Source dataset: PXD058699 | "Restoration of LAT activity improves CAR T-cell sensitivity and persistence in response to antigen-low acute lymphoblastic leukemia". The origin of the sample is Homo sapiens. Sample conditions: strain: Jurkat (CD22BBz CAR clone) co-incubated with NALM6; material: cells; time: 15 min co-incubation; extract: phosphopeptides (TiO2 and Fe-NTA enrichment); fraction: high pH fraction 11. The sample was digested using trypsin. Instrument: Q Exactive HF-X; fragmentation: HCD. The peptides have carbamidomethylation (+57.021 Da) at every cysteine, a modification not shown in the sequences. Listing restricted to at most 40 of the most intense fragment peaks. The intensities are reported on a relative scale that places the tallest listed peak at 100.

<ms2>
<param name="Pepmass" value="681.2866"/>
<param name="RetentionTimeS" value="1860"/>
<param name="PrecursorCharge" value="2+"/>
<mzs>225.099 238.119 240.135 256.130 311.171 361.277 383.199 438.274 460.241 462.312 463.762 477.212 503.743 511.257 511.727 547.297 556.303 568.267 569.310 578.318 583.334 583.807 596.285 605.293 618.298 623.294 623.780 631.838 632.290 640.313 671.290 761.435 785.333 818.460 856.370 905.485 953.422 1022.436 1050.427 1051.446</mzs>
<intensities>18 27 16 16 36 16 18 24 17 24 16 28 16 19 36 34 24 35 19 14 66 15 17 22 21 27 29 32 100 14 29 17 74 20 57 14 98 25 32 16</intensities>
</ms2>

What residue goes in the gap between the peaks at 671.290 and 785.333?
Gap: 114.043 | Match: asparagine (N) | Residue mass: 114.043

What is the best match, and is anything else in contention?
AGLS(+79.97)PANCQSDR(+6.02), very strong, 99%

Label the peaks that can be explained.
[(311.17, "b4-H3PO4"), (383.20, "y3"), (477.21, "y8^2+"), (511.26, "y4"), (511.73, "y9-H3PO4^2+"), (568.27, "y10-H3PO4^2+"), (671.29, "y5"), (785.33, "y6"), (856.37, "y7"), (953.42, "y8"), (1022.44, "y9-H3PO4")]